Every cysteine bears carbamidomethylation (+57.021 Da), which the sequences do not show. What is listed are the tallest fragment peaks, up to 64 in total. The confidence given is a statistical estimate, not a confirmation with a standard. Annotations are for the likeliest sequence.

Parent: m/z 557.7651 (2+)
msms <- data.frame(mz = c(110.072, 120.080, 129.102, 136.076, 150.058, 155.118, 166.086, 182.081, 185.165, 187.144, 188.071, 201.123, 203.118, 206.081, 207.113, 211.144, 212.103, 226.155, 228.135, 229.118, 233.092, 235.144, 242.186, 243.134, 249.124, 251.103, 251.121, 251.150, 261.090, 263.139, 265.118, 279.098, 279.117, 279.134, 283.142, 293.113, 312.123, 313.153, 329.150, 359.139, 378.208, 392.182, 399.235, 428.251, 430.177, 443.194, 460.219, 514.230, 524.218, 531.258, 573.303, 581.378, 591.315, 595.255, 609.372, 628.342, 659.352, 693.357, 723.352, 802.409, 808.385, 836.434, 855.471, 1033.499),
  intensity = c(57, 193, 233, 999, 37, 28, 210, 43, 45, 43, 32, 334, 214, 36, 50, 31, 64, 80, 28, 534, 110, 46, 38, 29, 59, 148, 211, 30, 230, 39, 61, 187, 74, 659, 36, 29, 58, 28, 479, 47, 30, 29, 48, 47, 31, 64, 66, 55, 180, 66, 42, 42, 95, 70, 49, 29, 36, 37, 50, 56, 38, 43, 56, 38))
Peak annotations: 166.086 [y(1) +F] | 524.218 [y(4) +PNM(+15.99)] | 595.255 [y(5) +A] | 723.352 [y(6) +K] | 836.434 [y(7) +I] | 279.098 [b(2) +YD] | 392.182 [b(3) +I] | 591.315 [b(5) +KA] | 802.409 [b(7) +PN] | 249.124 [y(2)-CH4SO] | 460.219 [y(4)-CH4SO] | 531.258 [y(5)-CH4SO] | 659.352 [y(6)-CH4SO] | 261.090 [b(2)-H2O] | 573.303 [b(5)-H2O] | 251.103 [a(2)] | 283.142 [APN internal] | 359.139 [PNM(+15.99) internal] | 428.251 [DIKA internal] | 430.177 [APNM(+15.99) internal] | 120.080 [imm(F)] | 136.076 [imm(Y)]
Likeliest peptide: YDIKAPNM(+15.99)F [very high]
PTMs: oxidation on M8 | Calculated monoisotopic mass: 1113.5165 Da | Error: -0.7 ppm | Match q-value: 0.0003 | Observed mass: 1113.516 Da | Residues the ladder does not order: Y1-D2, P6-N7

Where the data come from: Taxon: Caenorhabditis elegans. Sample conditions: strain: syp-4::ha(ie29); gfp::cosa-1(meIs8); genotype: HA-tagged SYP-4, GFP-tagged COSA-1; material: meiotic nuclei from germline; time: young adult (48 hours after L1); medium: peptone-enriched nematode growth medium with E. coli OP50; treatment: bait: anti-HA antibody (SYP-4::HA); extract: anti-HA immunoprecipitation, in-gel digestion. Digestion protease: chymotrypsin.